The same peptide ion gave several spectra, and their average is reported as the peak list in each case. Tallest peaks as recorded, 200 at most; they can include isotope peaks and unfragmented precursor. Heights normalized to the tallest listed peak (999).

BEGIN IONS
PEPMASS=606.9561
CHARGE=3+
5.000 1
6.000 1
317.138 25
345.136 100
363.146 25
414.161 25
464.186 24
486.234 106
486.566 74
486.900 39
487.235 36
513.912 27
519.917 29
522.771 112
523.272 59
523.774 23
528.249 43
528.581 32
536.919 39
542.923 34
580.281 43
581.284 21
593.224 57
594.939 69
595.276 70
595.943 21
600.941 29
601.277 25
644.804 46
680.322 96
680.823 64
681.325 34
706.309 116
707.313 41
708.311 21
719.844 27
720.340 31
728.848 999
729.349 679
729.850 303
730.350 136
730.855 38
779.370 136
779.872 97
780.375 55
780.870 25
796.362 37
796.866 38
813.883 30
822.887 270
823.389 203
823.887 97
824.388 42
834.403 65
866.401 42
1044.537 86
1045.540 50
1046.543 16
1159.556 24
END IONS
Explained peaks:
| m/z | ion |
|---|---|
| 464.186 | y3+ +EC(+57.02)R |
| 593.224 | y4+ +E |
| 706.309 | y5+ +L |
| 834.403 | y6+ +K |
| 1044.537 | y8+ +PL |
| 522.771 | y8++ |
| 1159.556 | y9+ +D |
| 580.281 | y9++ |
| 644.804 | y10++ +E |
| 680.322 | y11++ +A |
| 728.848 | y12++ +P |
| 779.370 | y13++ +T |
| 519.917 | y13+++ |
| 866.401 | y15++ +SS |
| 363.146 | b4+ |
| 317.138 | y2-H2O+ |
| 719.844 | y12-H2O++ |
| 720.340 | y12-NH3++ |
| 345.136 | b4-H2O+ |
| 600.941 | prec-H2O+++ |
| 523.272 | y8++ iso1 |
| 523.774 | y8++ iso2 |
| 601.277 | prec-H2O+++ iso1 |
| 680.823 | y11++ iso1 |
| 681.325 | y11++ iso2 |
| 707.313 | y5+ iso1 |
| 708.311 | y5+ iso2 |
| 729.349 | y12++ iso1 |
| 729.850 | y12++ iso2 |
| 730.350 | y12++ iso3 |
| 779.872 | y13++ iso1 |
| 780.375 | y13++ iso2 |
| 780.870 | y13++ iso3 |
| 1045.540 | y8+ iso1 |
| 1046.543 | y8+ iso2 |
Peptide candidates: {"SSSTPAEDPLKLEEC(+57.02)R": "firm"}
PTMs: carbamidomethylation on C15
Chemical formula: C74H123N21O30S
Calculated mass: 1817.8465 Da
Matched intensity: 73%
Bonds covered: 11 of 15
Stretches of unproven order: P9-L10, E14-R16

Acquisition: Sample origin: Zea mays. Fragmentation used: CID.